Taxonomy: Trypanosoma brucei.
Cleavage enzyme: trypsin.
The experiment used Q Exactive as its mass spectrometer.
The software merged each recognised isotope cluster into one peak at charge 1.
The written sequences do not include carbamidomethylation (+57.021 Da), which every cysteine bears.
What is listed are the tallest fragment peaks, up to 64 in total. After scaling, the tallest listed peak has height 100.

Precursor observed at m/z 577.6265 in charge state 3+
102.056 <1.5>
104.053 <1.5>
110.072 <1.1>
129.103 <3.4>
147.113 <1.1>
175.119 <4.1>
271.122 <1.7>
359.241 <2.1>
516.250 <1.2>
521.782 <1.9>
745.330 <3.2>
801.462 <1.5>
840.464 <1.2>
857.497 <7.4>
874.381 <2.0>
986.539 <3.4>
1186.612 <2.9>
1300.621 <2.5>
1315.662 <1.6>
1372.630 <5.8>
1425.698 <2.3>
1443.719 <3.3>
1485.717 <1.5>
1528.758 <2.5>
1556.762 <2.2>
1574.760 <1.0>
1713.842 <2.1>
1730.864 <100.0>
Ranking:
* MRQEAEEGGIRDIAR [firm]
Mods: none
Elemental formula: C69H119N25O25S
Monoisotopic mass: 1729.8530 Da
Precursor error: +2.7 ppm
Bonds covered: 8 of 14
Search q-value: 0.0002
Protein: Present in the outer mitochondrial membrane proteome 10 (Tb11.01.4740, Q382L8)
Location: 477-491
Species: Trypanosoma brucei
Marked peaks: 1730.864 (precursor) | 857.497 (y(8)) | 1372.630 (b(12)) | 175.119 (y(1)) | 986.539 (y(9)) | 1443.719 (y(13)) | 745.330 (b(6)) | 1186.612 (y(11)) | 1528.758 (a(14)) | 1425.698 (y(13)-H2O) | 1556.762 (b(14)) | 359.241 (y(3)) | 874.381 (b(7)) | 271.122 (b(2)-NH3) | 1315.662 (y(12)) | 102.056 (E immonium) | 104.053 (M immonium) | 1485.717 (b(13)) | 840.464 (y(8)-NH3)